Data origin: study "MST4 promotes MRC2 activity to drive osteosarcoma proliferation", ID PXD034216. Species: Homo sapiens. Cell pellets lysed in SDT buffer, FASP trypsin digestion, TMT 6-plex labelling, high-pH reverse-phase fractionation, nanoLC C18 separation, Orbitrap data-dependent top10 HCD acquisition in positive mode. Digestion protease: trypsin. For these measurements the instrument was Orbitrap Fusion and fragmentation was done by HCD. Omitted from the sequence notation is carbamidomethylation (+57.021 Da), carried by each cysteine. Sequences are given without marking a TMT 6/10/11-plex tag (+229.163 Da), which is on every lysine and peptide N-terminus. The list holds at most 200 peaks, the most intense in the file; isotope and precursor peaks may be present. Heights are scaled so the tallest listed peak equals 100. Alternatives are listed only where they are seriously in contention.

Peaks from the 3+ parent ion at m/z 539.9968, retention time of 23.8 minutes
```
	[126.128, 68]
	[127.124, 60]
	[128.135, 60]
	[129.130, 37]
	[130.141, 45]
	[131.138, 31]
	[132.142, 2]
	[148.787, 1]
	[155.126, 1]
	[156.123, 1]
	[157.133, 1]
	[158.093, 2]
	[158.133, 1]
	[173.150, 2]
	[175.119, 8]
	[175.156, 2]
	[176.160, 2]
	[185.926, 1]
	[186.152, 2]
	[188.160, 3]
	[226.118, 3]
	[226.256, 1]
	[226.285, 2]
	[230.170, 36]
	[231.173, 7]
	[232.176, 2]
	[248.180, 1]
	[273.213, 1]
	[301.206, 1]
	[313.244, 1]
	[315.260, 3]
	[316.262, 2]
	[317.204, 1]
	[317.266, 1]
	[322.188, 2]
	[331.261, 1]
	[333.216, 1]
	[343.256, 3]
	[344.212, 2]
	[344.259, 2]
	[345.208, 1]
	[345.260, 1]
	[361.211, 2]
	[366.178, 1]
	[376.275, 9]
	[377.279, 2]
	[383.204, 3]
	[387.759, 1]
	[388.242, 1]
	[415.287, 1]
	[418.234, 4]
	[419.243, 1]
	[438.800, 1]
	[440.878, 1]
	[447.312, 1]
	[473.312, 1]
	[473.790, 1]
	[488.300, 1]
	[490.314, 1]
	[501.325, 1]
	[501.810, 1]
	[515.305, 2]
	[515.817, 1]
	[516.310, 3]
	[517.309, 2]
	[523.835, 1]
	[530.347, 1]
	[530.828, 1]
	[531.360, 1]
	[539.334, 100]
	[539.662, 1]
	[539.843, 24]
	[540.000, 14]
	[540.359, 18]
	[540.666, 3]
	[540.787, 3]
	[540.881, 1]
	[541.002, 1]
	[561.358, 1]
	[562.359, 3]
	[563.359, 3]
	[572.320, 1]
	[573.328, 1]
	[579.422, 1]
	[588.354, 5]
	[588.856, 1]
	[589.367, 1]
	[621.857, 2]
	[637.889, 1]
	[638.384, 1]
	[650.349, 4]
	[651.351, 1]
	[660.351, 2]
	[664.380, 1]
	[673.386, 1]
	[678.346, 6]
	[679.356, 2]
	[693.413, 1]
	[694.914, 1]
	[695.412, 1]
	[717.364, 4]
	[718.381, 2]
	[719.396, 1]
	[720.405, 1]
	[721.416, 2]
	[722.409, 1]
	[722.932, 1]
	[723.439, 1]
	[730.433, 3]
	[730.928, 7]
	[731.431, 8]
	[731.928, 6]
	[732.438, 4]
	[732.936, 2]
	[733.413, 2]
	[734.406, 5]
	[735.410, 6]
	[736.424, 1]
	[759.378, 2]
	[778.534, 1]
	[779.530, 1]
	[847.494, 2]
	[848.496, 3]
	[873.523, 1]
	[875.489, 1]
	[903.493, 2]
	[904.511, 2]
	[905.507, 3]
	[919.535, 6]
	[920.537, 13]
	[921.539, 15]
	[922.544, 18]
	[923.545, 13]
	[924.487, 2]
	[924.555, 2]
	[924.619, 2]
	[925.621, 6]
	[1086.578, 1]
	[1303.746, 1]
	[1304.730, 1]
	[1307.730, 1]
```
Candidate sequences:
- NVETKPDK [0.90]
Chemical formula: C63[13C]12H127N14[15N]3O21
Error: -1.3 ppm
Matched intensity: 48%
Backbone bonds with an ion: 5 of 7
Protein: Disks large-associated protein 5 (DLGAP5, Q15398)
Residues: 251-258
Species: Homo sapiens
Order not fixed by the main ion series: V2-E3, P6-D7
Identified fragments: 126.128 is reporter ion | 127.124 is reporter ion | 128.135 is reporter ion | 129.130 is reporter ion | 130.141 is reporter ion | 131.138 is reporter ion | 132.142 is reporter ion 13C | 230.170 is tag ion | 231.173 is tag ion 13C | 232.176 is tag ion 13C2 | 344.212 is b1 | 376.275 is y1 | 377.279 is y1 13C | 415.287 is a2 | 473.312 is y4++ | 515.817 is b5++ | 523.835 is y5++ | 540.000 is precursor+++ | 572.320 is b3 | 588.354 is y3 | 621.857 is b7++ | 637.889 is y7++